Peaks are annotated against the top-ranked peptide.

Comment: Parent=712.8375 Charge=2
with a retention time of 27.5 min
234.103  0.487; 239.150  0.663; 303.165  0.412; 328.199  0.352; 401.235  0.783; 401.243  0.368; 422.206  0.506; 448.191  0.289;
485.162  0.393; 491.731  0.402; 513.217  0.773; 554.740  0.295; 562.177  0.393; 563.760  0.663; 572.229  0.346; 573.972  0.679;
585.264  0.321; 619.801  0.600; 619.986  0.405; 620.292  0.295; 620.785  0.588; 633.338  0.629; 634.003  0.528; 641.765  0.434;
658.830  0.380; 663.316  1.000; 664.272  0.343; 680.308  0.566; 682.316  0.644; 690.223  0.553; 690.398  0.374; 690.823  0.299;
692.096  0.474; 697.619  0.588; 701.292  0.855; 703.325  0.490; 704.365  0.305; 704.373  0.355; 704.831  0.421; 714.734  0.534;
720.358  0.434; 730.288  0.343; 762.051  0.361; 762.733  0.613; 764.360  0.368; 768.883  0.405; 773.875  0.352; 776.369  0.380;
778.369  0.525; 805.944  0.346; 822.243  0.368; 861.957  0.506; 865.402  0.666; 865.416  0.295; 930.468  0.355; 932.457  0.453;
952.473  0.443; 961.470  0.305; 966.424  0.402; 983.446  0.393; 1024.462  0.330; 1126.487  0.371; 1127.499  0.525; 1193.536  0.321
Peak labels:
mz,ion
663.316,y7
720.358,y8
448.191,b4
932.457,b10
703.325,y8-NH3
Proposed sequence: TSCRLSGGLGAGSCR
Confidence in the match: tentative
Observed mass: 1423.660 Da

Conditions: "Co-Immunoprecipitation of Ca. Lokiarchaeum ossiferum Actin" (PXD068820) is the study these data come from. The sample material stems from Candidatus Lokiarchaeum ossiferum. Sample details: material: formaldehyde-crosslinked cell lysate; treatment: IgG beads (control); extract: immunoprecipitation, on-bead digest. Protease for the digest: trypsin. MS/MS acquired on timsTOF HT.